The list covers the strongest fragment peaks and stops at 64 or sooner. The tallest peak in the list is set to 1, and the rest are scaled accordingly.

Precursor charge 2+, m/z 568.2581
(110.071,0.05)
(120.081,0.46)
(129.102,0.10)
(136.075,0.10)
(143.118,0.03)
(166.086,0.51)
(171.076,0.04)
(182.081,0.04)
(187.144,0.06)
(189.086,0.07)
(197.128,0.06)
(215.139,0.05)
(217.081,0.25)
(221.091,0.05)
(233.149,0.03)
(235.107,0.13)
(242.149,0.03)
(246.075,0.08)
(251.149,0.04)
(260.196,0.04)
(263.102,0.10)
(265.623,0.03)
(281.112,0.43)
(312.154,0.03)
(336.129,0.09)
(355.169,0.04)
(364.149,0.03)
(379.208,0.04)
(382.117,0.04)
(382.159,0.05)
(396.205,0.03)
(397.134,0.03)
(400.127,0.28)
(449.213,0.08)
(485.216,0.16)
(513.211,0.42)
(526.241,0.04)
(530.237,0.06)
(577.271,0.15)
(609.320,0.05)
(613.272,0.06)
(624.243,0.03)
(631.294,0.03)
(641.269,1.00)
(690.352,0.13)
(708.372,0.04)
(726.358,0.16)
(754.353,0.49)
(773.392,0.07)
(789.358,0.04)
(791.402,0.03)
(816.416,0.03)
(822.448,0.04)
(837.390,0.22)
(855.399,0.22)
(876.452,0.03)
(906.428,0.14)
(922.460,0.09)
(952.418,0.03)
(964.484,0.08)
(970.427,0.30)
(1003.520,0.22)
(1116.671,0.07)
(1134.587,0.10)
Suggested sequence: DM[Oxidation]HIQITDF
ID confidence: 0.99
Lower-ranked matches: none
Mods: oxidation on M2; Elemental formula: C49H74N12O17S; Monoisotopic mass: 1134.5016 Da; Precursor mass error: +0.1 ppm; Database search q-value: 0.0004; Precursor neutral mass: 1134.502 Da; Order not shown by the fragments: D1-H3
Peak labels:
(110.071,0.05) immonium H
(120.081,0.46) immonium F
(129.102,0.10) ?
(136.075,0.10) ?
(143.118,0.03) ?
(166.086,0.51) y1
(171.076,0.04) ?
(182.081,0.04) ?
(187.144,0.06) int. IT-CO
(189.086,0.07) int. TD-CO
(197.128,0.06) int. IT-H2O
(215.139,0.05) int. IT
(217.081,0.25) int. TD
(221.091,0.05) ?
(233.149,0.03) ?
(235.107,0.13) ?
(242.149,0.03) int. IQ
(246.075,0.08) ?
(251.149,0.04) int. HI
(260.196,0.04) ?
(263.102,0.10) y2-H2O
(265.623,0.03) ?
(281.112,0.43) y2
(312.154,0.03) ?
(336.129,0.09) b3-CH4SO
(355.169,0.04) ?
(364.149,0.03) y3-H2O
(379.208,0.04) int. HIQ
(382.117,0.04) b3-H2O
(382.159,0.05) y3
(396.205,0.03) ?
(397.134,0.03) ?
(400.127,0.28) b3
(449.213,0.08) b4-CH4SO
(485.216,0.16) a4
(513.211,0.42) b4
(526.241,0.04) int. M[Oxidation]HIQ
(530.237,0.06) ?
(577.271,0.15) b5-CH4SO
(609.320,0.05) ?
(613.272,0.06) a5
(624.243,0.03) b5-NH3
(631.294,0.03) ?
(641.269,1.00) b5
(690.352,0.13) b6-CH4SO
(708.372,0.04) ?
(726.358,0.16) a6
(754.353,0.49) b6
(773.392,0.07) ?
(789.358,0.04) ?
(791.402,0.03) b7-CH4SO
(816.416,0.03) ?
(822.448,0.04) ?
(837.390,0.22) b7-H2O
(855.399,0.22) b7
(876.452,0.03) ?
(906.428,0.14) b8-CH4SO
(922.460,0.09) ?
(952.418,0.03) b8-H2O
(964.484,0.08) ?
(970.427,0.30) b8
(1003.520,0.22) ?
(1116.671,0.07) ?
(1134.587,0.10) ?

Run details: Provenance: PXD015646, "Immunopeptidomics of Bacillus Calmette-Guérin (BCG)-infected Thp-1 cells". Conditions of this sample: organism: Homo sapiens infected with Mycobacterium bovis BCG; strain: THP-1; material: macrophage-like cells (PMA-differentiated); treatment: infection with BCG-GFP; extract: HLA class I-bound peptides (W6/32 immunoprecipitation); fraction: pooled odd HPLC fractions. The peptides under study were measured in the absence of a protease digestion step. Acquired on Orbitrap Fusion Lumos.